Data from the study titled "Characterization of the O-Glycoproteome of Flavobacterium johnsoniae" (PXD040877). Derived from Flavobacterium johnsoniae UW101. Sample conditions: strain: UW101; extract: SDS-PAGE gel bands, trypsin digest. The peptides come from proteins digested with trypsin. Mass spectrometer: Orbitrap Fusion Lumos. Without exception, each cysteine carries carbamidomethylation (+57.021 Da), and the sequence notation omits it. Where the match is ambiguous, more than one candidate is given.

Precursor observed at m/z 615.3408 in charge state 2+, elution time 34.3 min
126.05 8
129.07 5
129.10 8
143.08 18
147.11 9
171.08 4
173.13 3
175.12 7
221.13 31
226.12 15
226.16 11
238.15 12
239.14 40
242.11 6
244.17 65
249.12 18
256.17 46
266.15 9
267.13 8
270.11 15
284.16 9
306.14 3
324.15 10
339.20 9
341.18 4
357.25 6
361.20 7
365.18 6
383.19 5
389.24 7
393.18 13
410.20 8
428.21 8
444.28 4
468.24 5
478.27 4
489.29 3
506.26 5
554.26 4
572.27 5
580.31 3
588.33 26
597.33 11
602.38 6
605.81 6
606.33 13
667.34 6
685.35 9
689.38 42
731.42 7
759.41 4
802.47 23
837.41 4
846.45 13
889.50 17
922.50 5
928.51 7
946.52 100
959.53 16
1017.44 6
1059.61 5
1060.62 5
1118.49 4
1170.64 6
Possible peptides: {"[+42.0106]-QIGSLTGSSLPK": "likely"}
Measured neutral mass: 1228.667 Da
Peaks accounted for: {"946.52": "y10", "244.17": "y2", "256.17": "a2", "689.38": "y7", "588.33": "y6", "802.47": "y8", "143.08": "a1", "889.50": "y9", "606.33": "precursor-H2O 2+", "226.16": "y2-H2O", "324.15": "b3-NH3", "284.16": "b2", "147.11": "y1", "266.15": "b2-H2O", "267.13": "b2-NH3", "428.21": "b4", "129.10": "y1-H2O", "410.20": "b4-H2O", "928.51": "y10-H2O", "357.25": "y3", "1059.61": "y11", "444.28": "y4", "171.08": "b1", "341.18": "b3"}